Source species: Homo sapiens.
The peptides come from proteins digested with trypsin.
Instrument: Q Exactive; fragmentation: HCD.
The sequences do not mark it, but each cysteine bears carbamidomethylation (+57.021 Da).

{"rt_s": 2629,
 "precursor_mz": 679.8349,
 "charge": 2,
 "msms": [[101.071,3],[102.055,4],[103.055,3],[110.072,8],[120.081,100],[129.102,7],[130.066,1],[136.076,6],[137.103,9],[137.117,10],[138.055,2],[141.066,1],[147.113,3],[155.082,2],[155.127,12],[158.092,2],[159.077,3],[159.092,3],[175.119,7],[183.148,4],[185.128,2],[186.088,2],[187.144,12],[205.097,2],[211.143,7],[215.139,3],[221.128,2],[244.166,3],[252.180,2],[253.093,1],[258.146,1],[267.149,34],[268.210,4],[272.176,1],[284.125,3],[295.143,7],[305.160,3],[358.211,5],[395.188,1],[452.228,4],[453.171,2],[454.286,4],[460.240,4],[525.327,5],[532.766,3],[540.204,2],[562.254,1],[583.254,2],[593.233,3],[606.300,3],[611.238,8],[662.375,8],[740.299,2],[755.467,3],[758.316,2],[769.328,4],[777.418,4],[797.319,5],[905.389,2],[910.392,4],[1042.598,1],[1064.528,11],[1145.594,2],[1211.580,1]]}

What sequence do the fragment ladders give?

In neutral form, the 2+ precursor at m/z 679.8349 has a mass of 1357.655 Da.

y series, C-terminal residue first, counted from water plus a proton (19.018):
y1 155.127: +136.109 = K(+8.01)
y2 268.210: +113.083 = L/I
y3 454.286: +186.076 = W
y4 525.327: +71.041 = A
y5 662.375: +137.048 = H
y6 777.418: +115.043 = D
y(n) 1064.528: +287.110 = perhaps T + W (order unknown)
y(n) 1211.580: +147.052 = F
Going from the last y ion to the whole peptide (MH+): 147.08 = F

From the N-terminus, the b series, with one proton (1.007) as its origin:
b2 295.143: +294.136 = possibly F + F
b(n) 905.389: +610.246 = an unresolved gap
From: last b ion; to: whole peptide (MH+ - H2O); difference: 435.26 = an unresolved gap

These steps get as far as FF<gap 287.110>DHAWLK[Label:13C(6)15N(2)], leaving the gaps open. Read L as L or I.

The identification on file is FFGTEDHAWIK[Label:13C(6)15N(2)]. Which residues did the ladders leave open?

287.110: GTE, 287.112 by calculation
Peptide mass: 1357.655 Da (calculated).

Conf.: secure
Matched peaks:
imm(F) 120.081
a(2) 267.149
y(1) 155.127
y(9) 1064.528
y(1)-H2O 137.117
imm(H) 110.072
y(5) 662.375
b(2) 295.143
y(4) 525.327
y(2) 268.210
imm(E) 102.055
y(6) 777.418
y(3) 454.286
y(10)++ 606.300
imm(W) 159.092
y(9)++ 532.766
int GT 159.077
b(8) 905.389
int EDHA 453.171
int FG 205.097
int GT-H2O 141.066
int DH 253.093
y(10) 1211.580